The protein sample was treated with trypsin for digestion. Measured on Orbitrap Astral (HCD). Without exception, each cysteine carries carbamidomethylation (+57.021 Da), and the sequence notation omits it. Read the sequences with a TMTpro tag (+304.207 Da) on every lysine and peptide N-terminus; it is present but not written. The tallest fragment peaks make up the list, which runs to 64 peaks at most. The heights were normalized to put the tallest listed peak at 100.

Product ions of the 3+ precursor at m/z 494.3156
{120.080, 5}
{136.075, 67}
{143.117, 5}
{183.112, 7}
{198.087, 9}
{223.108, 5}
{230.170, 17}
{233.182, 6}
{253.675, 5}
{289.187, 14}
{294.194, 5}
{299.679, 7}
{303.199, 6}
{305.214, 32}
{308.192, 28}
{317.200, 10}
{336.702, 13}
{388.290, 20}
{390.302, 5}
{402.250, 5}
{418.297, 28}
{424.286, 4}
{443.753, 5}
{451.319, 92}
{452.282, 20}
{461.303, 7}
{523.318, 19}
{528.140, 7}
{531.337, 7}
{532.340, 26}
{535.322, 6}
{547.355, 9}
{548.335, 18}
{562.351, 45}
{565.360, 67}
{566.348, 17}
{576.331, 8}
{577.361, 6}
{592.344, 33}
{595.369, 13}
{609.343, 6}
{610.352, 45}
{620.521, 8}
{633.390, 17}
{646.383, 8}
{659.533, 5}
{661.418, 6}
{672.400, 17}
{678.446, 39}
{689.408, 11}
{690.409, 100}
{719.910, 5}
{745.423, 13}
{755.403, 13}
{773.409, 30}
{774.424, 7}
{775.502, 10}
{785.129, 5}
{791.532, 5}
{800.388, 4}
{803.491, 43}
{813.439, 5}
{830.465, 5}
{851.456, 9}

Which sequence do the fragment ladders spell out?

Precursor at m/z 494.3156 and 3+, hence neutral mass 1479.925 Da.

The y ions, taken from the C-terminus, build up from water plus a proton (19.018):
y1 451.319: +432.301 = K(+304.21)
y2 565.360: +114.041 = N
y3 678.446: +113.086 = L/I
y4 791.532: +113.086 = L/I
Final y -> MH+: 689.40 = an unresolved gap

b-ion ladder, read starting at the N-terminus, from a single proton (1.007):
b1 418.297: +417.290 = L/I with the terminal +304.21
b2 532.340: +114.043 = N
b3 633.390: +101.050 = T
b4 690.409: +57.019 = G
b5 803.491: +113.082 = L/I
From the last b ion to the whole peptide (MH+ - H2O): 659.43 = an unresolved gap

Peptide: LNTGILNK | calculated mass: 1479.927 Da. The steps do not tell L from I, so the letters chosen there are not shown by the ladders.

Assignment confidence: 0.99
Annotated peaks: 451.32 y1 | 565.36 y2 | 678.45 y3 | 791.53 y4 | 418.30 b1 | 532.34 b2 | 633.39 b3 | 690.41 b4 | 803.49 b5 | 548.34 y2-NH3 | 661.42 y3-NH3 | 523.32 y7-H2O^2 | 672.40 b4-H2O | 390.30 a1 | 775.50 a5 | 305.21 whole tag